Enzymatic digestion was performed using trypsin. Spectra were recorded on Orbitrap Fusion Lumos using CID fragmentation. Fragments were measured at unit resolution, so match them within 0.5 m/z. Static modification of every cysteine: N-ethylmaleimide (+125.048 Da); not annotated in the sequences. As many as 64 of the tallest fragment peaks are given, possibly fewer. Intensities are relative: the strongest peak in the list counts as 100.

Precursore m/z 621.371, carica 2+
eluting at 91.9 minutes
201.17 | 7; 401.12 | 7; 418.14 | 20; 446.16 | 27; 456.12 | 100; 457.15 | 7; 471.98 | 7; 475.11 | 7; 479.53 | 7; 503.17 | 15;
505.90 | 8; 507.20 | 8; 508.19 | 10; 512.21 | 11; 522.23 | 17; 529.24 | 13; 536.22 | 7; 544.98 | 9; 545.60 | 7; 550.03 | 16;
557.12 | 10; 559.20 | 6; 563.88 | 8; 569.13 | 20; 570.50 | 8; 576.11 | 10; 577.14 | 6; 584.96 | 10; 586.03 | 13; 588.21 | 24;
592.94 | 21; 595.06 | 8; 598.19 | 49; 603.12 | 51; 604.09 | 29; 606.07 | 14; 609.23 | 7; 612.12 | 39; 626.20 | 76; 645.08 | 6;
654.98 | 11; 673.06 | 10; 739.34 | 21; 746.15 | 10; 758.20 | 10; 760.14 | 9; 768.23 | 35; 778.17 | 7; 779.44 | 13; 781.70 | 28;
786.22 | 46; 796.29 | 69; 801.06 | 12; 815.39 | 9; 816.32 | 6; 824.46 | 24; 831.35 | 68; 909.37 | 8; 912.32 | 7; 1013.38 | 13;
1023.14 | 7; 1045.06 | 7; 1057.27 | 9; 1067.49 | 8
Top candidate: FAGGLGLGIPIAR (confident)
Modified residues: none
Calculated mass: 1240.7292 Da
Intensity explained: 49%
Cleavages seen: 8 of 12
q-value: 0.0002
Precursor neutral mass: 1240.727 Da
Residues whose order the peaks leave open: F1-A2, P10-A12
Peaks accounted for: 418.14 = a5; 446.16 = b5; 456.12 = y4; 457.15 = y4 M+1; 503.17 = b6; 512.21 = y11++; 569.13 = y5; 598.19 = b7-H2O; 609.23 = y6-NH3; 612.12 = precursor-H2O++; 626.20 = y6; 673.06 = b8; 739.34 = y7; 768.23 = b9-H2O; 786.22 = b9; 796.29 = y8; 909.37 = y9; 1067.49 = b12